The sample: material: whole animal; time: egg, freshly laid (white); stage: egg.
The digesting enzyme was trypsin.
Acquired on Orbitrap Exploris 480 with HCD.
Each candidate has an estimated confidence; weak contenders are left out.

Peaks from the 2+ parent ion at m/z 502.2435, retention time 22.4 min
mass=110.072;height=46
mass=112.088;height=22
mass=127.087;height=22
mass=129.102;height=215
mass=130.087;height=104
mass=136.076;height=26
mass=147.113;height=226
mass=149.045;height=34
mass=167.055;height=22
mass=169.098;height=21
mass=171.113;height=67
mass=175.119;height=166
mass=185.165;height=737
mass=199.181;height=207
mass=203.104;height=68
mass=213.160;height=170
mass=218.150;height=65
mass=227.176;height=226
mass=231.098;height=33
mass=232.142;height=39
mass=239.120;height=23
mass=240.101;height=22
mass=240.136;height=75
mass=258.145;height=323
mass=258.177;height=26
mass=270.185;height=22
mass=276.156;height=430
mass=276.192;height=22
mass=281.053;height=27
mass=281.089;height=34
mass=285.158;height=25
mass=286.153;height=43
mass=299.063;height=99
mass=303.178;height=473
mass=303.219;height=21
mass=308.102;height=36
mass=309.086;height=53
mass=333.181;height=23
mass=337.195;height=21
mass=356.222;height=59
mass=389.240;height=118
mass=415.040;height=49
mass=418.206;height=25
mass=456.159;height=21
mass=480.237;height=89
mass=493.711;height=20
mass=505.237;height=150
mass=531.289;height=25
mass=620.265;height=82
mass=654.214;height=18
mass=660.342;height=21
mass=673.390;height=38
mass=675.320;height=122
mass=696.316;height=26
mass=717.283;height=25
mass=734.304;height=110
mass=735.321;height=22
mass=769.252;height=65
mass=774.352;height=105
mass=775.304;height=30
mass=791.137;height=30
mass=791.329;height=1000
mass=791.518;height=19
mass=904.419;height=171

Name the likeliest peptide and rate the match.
{"VLGNDSDQR": "99%"}

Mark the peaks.
791.329 -> y7, 185.165 -> a2, 303.178 -> y2, 904.419 -> y8, 213.160 -> b2, 175.119 -> y1, 505.237 -> y4, 734.304 -> y6, 620.265 -> y5, 171.113 -> int LG, 286.153 -> y2-NH3, 285.158 -> int LGN, 717.283 -> y6-NH3, 418.206 -> y3, 112.088 -> imm. R-NH3, 270.185 -> b3

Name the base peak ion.
The signal at m/z 791.329 corresponds to y7, namely the last 7 residues (GNDSDQR), charge 1+.

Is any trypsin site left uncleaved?
Zero.